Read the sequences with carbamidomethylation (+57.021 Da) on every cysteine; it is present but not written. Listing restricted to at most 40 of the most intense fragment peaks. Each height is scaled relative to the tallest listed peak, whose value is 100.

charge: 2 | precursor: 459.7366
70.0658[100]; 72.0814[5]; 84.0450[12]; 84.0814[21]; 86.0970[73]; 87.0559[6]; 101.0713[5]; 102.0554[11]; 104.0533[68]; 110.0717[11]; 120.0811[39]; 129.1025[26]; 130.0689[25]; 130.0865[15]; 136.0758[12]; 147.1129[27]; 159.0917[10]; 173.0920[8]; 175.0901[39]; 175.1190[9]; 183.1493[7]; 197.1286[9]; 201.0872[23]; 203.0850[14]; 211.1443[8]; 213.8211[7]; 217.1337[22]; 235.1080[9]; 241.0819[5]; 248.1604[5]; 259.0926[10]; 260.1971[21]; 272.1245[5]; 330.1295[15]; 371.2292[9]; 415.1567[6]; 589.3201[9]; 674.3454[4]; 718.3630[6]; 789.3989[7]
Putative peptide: PFDANNIK
Confidence: weak, 60%
Precursor neutral mass: 917.459 Da
Matched peaks: 147.1129 is y1 | 260.1971 is y2 | 674.3454 is y6 | 129.1025 is y1-H2O | 130.0865 is y1-NH3 | 217.1337 is a2 | 415.1567 is internal DANN | 70.0658 is imm. P | 84.0814 is imm. K-NH3 | 86.0970 is imm. L/I | 87.0559 is imm. N | 120.0811 is imm. F

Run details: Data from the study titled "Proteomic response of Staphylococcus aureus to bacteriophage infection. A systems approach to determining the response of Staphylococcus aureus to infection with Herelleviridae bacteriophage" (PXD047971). organism=Staphylococcus aureus. Peptides were generated by digestion with trypsin. The mass spectrometer was Q Exactive HF.